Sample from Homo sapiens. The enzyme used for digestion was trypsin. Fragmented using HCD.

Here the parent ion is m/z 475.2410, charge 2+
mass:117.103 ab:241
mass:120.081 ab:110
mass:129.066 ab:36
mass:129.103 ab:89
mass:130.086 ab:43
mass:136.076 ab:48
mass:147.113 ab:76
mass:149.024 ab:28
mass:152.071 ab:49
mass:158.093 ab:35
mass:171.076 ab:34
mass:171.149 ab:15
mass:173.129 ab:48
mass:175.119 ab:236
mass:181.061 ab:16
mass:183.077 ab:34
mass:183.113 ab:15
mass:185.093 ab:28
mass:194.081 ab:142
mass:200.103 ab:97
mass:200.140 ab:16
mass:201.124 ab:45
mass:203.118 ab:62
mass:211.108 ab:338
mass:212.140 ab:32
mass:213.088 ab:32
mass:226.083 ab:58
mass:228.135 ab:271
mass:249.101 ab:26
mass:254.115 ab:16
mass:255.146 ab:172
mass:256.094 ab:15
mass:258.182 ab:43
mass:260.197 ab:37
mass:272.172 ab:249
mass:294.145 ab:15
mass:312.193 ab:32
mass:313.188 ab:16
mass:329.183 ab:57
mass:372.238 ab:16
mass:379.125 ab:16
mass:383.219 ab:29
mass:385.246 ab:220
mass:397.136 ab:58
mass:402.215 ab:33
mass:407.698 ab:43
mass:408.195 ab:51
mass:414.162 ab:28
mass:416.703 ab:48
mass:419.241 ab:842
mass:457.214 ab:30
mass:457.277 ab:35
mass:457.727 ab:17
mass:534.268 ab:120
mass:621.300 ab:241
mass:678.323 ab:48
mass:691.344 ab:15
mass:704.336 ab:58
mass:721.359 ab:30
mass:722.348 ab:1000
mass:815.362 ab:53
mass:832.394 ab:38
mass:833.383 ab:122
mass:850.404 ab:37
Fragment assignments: 175.119 is y1 +R; 272.172 is y2 +P; 419.241 is y3 +F; 534.268 is y4 +N(deam); 621.300 is y5 +S; 722.348 is y6 +T; 850.404 is y7 +Q; 228.135 is b2 +VQ; 329.183 is b3 +T; 158.093 is y1-NH3; 255.146 is y2-NH3; 402.215 is y3-NH3; 704.336 is y6-H2O; 832.394 is y7-H2O; 833.383 is y7-NH3; 416.703 is y7-H2O++; 211.108 is b2-NH3; 200.140 is a2; 120.081 is immonium F
Candidates:
1. VQTSN(deam)FPR [very strong, 99%]
PTMs: deamidation on N5 | Chemical formula: C41H64N12O14 | Monoisotopic mass: 948.4665 Da | Error: +1.0 ppm | Backbone bonds with an ion: 7 of 7 | From protein: Guanylate-binding protein 6 (GBP6, Q6ZN66) | Residues: 214-221 | Observed mass: 948.467 Da